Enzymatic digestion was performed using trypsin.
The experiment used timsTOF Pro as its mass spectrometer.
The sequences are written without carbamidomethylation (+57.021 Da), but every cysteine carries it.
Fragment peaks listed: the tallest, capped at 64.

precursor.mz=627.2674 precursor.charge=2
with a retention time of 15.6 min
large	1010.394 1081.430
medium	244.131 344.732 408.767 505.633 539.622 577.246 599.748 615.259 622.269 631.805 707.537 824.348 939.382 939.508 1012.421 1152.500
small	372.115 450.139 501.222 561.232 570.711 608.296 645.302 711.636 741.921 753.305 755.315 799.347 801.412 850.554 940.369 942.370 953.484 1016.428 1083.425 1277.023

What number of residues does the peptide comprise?
Length: 13 residues.

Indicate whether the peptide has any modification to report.
No, there is none to report.

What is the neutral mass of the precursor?
The m/z less the proton mass (1.00728), all multiplied by 2, is 1252.520 Da.

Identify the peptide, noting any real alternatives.
TAAADAMDSASDK
How sure: high, 99%

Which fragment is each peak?
244.131 b3, 501.222 b6, 622.269 y6, 753.305 y7, 824.348 y8, 939.382 y9, 1010.394 y10, 1081.430 y11, 1152.500 y12